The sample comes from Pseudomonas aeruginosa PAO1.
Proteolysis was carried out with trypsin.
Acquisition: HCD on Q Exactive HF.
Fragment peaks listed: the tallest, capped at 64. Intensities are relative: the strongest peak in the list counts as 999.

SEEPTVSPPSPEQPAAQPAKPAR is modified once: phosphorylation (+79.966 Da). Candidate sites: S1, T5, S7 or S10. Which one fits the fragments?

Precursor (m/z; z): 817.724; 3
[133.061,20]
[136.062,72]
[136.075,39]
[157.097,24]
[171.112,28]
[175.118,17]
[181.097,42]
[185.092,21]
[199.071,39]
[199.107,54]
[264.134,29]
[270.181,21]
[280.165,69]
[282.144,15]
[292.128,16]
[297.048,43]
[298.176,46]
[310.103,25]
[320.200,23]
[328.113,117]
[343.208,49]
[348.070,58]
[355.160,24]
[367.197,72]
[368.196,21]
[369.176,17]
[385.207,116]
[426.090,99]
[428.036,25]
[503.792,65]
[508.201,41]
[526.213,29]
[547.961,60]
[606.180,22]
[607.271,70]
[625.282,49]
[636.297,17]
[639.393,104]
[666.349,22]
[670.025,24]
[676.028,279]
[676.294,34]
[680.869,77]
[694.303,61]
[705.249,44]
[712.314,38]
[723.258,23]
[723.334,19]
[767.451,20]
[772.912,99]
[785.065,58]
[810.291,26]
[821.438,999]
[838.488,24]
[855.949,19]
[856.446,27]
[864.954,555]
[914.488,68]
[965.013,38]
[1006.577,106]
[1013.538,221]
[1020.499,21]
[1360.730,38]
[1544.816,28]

Judged by b2 at 297.048, b3 at 426.090 and y20++ at 1013.538, the fit is to S1 and not to T5. b3 at 426.090, y17++ at 864.954 and y20++ at 1013.538 will fit S1 but will not fit S7. The signal assigned to y16++ at 821.438, y17++ at 864.954 and y20++ at 1013.538 is compatible with S1 and not with S10. The modification sits at S1, so the peptide is S[Phospho]EEPTVSPPSPEQPAAQPAKPAR.

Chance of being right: 0.99
Annotated peaks:
157.097	internal-SP-CO
171.112	internal-PT-CO
175.118	y1
181.097	internal-PT-H2O
185.092	internal-SP
199.071	b2-H3PO4
199.107	internal-PT
264.134	internal-SPP-H2O
280.165	internal-PTV-H2O
282.144	internal-SPP
297.048	b2
298.176	internal-PTV
320.200	y6++
328.113	b3-H3PO4
343.208	y3
355.160	internal-PEQ
369.176	internal-SPPS
385.207	internal-PTVS
426.090	b3
503.792	y10++
526.213	b5-H3PO4
606.180	b5-H2O
625.282	b6-H3PO4
636.297	internal-PPSPEQ
639.393	y6
676.028	y20+++
680.869	y13++
705.249	b6-H2O
712.314	b7-H3PO4
723.258	b6
767.451	y7
772.912	y15++
785.065	p-H3PO4+++
810.291	b7
821.438	y16++
838.488	y8
855.949	y17-H2O++
856.446	y17-NH3++
864.954	y17++
914.488	y18++
965.013	y19++
1006.577	y10
1013.538	y20++
1360.730	y13
1544.816	y15